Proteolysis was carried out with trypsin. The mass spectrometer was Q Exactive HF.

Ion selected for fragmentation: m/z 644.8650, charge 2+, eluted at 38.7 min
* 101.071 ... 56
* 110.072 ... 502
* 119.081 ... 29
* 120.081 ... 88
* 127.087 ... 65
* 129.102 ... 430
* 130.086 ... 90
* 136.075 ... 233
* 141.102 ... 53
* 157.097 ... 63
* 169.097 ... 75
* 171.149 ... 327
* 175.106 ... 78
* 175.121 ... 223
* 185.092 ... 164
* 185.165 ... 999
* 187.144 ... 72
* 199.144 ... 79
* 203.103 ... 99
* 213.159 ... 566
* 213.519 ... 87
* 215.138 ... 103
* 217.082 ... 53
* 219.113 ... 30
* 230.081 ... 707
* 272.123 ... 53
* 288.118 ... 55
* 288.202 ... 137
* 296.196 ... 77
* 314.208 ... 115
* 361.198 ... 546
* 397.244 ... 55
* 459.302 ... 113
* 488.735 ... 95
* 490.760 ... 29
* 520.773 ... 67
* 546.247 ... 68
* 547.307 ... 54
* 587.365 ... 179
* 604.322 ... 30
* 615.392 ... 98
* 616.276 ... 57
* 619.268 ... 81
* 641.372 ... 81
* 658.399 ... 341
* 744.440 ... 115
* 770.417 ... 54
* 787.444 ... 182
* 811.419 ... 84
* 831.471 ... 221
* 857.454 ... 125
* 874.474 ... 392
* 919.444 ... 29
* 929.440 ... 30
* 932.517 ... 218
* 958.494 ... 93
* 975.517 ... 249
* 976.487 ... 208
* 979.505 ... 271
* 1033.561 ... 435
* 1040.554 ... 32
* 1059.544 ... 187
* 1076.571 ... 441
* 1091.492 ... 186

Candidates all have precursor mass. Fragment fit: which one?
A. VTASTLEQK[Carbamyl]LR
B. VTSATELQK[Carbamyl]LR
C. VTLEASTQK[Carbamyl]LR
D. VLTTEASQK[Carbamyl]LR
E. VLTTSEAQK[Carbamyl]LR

E, i.e. VLTTSEAQK[Carbamyl]LR. Totals of matched b and y ions: 4 for A, 4 for B, 6 for C, 9 for D and 11 for E.

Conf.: 90%
Fragment ions:
y1	175.12
y2	288.20
y3	459.30
y4	587.37
y5	658.40
y6	787.44
y7	874.47
y8	975.52
y9	1076.57
b2	213.16
b3	314.21
y5-NH3	641.37
y6-NH3	770.42
y7-NH3	857.45
y8-NH3	958.49
y9-NH3	1059.54
b3-H2O	296.20
b4-H2O	397.24
a2	185.17
int(TT-CO)	175.11
int(TT-H2O)	185.09
int(LT-CO)	187.14
int(TT)	203.10
int(LT)	215.14
int(SE)	217.08
int(SEA)	288.12
imm. Q	101.07